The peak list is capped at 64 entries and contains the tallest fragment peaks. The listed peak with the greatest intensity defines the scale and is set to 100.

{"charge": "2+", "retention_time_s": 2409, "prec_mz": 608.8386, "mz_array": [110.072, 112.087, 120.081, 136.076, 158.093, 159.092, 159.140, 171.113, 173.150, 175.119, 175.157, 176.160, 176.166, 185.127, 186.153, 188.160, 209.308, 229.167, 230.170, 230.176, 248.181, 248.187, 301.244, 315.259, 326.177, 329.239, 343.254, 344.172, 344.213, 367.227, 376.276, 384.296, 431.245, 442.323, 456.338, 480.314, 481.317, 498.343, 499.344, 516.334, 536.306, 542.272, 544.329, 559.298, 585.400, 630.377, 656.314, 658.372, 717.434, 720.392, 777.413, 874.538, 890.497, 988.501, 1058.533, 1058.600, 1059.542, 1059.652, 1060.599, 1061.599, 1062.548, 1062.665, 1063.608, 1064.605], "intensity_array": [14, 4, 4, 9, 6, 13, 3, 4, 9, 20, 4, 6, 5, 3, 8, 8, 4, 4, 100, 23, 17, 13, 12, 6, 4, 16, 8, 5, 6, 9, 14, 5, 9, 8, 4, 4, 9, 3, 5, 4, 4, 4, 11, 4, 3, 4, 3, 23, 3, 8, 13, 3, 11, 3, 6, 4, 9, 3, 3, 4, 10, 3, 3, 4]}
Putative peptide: (tmt)-NSLNPTWR
Reliability: 98%
Alternative assignments: nothing close
Chemical formula: C51[13C]4H86N15[15N]O15 | Calculated monoisotopic mass: 1215.6563 Da | Precursor mass error: +5.2 ppm | Explained intensity: 39% | Protein: UV radiation resistance-associated gene protein (UVRAG, Q9P2Y5) | Location: 88-95 | Organism: Homo sapiens | Order not fixed by the main ion series: P5-W7
Peak labels: {"R-NH3 immonium": 112.09, "y1-NH3": 158.09, "W immonium": 159.09, "y1": 175.12, "whole tag": 230.17, "y2-NH3": 344.17, "b1": 344.21, "b2": 431.25, "a3": 516.33, "y4-NH3": 542.27, "b3": 544.33, "y4": 559.30, "a4": 630.38, "y5-NH3": 656.31, "b4": 658.37}

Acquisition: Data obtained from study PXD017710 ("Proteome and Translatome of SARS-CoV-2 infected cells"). Source organism: Homo sapiens. Recorded for this sample: run type: fraction series; material: cells; fraction: 6. enzyme=trypsin. Peptides were fragmented with HCD and the spectra were recorded on Q Exactive HF.